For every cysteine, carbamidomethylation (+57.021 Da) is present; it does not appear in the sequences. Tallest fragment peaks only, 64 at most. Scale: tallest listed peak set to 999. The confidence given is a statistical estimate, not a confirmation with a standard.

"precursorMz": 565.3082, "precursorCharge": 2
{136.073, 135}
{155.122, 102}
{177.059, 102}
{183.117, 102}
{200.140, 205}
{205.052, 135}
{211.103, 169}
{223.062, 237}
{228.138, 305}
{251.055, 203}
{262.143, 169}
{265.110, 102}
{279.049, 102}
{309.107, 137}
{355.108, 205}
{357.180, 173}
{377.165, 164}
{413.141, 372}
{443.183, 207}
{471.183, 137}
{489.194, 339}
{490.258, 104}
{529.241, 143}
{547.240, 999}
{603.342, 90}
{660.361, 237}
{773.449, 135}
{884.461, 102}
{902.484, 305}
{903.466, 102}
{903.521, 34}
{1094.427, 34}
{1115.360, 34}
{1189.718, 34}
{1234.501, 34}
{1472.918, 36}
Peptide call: NIEIGIIDDK
Match probability: 99%
Calculated mass: 1128.6027 Da; Error: -0.7 ppm; Intensity explained: 30%; Measured neutral mass: 1128.602 Da
Interpreted peaks:
b2 228.138
y8 902.484
y6 660.361
a2 200.140
b3 357.180
y2 262.143
y3 377.165
y7 773.449
y4 490.258
y5 603.342

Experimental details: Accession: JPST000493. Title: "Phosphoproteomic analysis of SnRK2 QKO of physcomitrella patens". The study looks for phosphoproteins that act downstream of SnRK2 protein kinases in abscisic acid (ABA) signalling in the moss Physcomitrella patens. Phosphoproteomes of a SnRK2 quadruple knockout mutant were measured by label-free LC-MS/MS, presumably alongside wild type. The sample: organism: Physcomitrella patens. Peptides were generated by digestion with trypsin. The data come from TripleTOF 5600.